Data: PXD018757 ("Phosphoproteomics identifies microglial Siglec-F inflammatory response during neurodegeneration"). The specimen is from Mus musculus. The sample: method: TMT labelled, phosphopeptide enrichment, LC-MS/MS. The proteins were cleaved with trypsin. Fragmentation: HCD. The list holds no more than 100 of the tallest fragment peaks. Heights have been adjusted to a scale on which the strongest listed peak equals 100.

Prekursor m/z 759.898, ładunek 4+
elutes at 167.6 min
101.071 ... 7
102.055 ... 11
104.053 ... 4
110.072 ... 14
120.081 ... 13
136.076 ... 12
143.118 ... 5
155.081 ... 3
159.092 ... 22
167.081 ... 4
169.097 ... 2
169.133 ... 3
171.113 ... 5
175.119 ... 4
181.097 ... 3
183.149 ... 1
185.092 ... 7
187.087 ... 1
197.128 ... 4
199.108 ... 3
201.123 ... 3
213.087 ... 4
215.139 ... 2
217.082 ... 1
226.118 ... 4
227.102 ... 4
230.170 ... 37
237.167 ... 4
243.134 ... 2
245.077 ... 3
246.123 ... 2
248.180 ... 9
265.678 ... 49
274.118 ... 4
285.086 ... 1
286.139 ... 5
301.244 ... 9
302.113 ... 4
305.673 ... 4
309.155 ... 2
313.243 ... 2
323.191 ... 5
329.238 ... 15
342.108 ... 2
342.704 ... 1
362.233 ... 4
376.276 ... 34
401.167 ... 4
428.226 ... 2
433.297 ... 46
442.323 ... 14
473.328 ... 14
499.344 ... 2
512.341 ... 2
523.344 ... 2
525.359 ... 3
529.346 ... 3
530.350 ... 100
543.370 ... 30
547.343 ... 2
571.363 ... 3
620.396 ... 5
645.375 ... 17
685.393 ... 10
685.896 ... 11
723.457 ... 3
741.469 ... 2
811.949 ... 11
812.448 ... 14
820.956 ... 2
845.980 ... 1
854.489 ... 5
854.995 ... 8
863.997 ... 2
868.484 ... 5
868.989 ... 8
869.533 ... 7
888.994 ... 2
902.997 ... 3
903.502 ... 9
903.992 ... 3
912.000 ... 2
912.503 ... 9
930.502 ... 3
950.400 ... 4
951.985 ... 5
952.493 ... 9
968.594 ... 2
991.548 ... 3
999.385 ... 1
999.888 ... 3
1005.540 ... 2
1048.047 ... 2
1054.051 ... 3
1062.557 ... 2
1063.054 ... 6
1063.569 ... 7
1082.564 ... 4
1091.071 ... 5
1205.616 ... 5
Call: [TMT6plex]-VLTPTQVMNRPSS[Phospho]ISWDGLDPGK[TMT6plex] (toss-up) / [TMT6plex]-VLTPTQVMNRPS[Phospho]SISWDGLDPGK[TMT6plex] (toss-up) / [TMT6plex]-VLTPTQVMNRPSSIS[Phospho]WDGLDPGK[TMT6plex] (long shot)
Too few site-determining ions to place the modification firmly.
Neutral mass: 3035.563 Da
Assigned peaks under the best match: {"y1": 376.276, "y2": 433.297, "y3": 530.350, "y3++": 265.678, "y4": 645.375, "y4++": 323.191, "y7": 930.502, "b1": 329.238, "b2": 442.323, "b3": 543.370, "b5": 741.469, "b6": 869.533, "b7": 968.594, "b10++": 685.393, "y3-H2O": 512.341, "y7-H2O": 912.503, "b3-H2O": 525.359, "b5-H2O": 723.457, "b13-H3PO4++": 811.949, "b14-H3PO4++": 868.484, "b15-H3PO4++": 912.000, "b15-H2O++": 951.985, "b17-H3PO4++": 1062.557, "b18-H3PO4++": 1091.071, "a1": 301.244, "internal GL-CO": 143.118, "internal PG": 155.081, "internal PS-H2O": 167.081, "internal GL": 171.113, "internal TP-H2O": 181.097, "internal PS": 185.092, "internal LT-H2O": 197.128, "internal TP": 199.108, "internal IS": 201.123, "internal DP": 213.087, "internal LT": 215.139, "internal SW-CO": 246.123, "internal SW": 274.118, "internal DGL": 286.139, "internal WD": 302.113, "internal DGLD": 401.167, "immonium Q": 101.071, "immonium M": 104.053, "immonium W": 159.092, "whole tag": 230.170, "b10++ iso1": 685.896, "b13-H3PO4++ iso1": 812.448, "b14-H3PO4++ iso1": 868.989, "b15-H2O++ iso1": 952.493}